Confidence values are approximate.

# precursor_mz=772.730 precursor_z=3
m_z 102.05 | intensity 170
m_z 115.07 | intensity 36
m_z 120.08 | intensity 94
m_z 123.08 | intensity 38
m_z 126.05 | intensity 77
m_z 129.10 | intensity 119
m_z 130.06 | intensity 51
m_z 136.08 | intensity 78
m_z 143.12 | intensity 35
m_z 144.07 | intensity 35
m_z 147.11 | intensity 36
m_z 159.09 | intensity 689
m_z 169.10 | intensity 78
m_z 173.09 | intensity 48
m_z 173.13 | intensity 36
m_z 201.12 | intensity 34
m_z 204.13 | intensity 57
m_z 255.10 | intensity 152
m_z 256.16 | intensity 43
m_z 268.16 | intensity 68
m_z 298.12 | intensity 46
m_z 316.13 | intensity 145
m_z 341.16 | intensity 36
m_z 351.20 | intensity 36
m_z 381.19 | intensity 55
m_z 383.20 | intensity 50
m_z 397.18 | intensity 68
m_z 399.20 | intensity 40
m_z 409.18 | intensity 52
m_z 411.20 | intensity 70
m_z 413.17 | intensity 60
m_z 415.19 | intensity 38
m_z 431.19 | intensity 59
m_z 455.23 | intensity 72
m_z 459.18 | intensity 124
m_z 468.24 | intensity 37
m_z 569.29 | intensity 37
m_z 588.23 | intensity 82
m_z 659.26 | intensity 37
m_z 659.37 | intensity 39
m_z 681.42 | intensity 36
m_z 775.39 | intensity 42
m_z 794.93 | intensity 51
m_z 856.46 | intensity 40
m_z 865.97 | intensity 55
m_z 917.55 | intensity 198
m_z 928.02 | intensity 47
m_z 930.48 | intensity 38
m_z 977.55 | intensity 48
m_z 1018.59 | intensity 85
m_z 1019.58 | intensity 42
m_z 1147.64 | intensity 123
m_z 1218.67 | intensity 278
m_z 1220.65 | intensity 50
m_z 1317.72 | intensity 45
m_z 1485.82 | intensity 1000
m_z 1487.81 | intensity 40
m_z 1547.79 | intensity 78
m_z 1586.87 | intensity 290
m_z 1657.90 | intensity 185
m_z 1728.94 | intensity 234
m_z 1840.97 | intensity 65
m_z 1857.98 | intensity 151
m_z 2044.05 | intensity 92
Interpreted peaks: 147.11 y1; 204.13 y2; 351.20 y3; 917.55 y8; 1018.59 y9; 1147.64 y10; 1218.67 y11; 1317.72 y12; 659.37 y12++; 1485.82 y14; 1586.87 y15; 1657.90 y16; 1728.94 y17; 1857.98 y18; 2044.05 y19; 144.07 b1; 459.18 b3; 588.23 b4; 659.26 b5; 129.10 y1-H2O; 856.46 y17-NH3++; 1840.97 y18-NH3; 255.10 b2-H2O; 431.19 a3; 169.10 int(PA); 173.09 int(AT); 268.16 int(PAV); 298.12 int(EW-H2O); 316.13 int(EW); 468.24 int(PAVAE); 569.29 int(PAVAET); 102.05 imm. E; 120.08 imm. F; 159.09 imm. W
Peptide matches: {"[Acetyl]-TEWEAATPAVAETPDIKLFGK": "99%"}
Modified residues: acetylation on the N-terminus | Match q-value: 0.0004 | From protein: Small ribosomal subunit protein uS7 (Rps5, P97461) | Organism: Mus musculus | Stretches of unproven order: P8-A9, P14-L18

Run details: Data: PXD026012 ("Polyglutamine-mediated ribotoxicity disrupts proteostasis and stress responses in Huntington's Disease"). Organisms in this study: Homo sapiens and Mus musculus. Sample conditions: method: HCD, Orbitrap MS/MS peak list (MaxQuant). Protein cleavage by trypsin. Note that fragments of known charge are reported as if singly charged.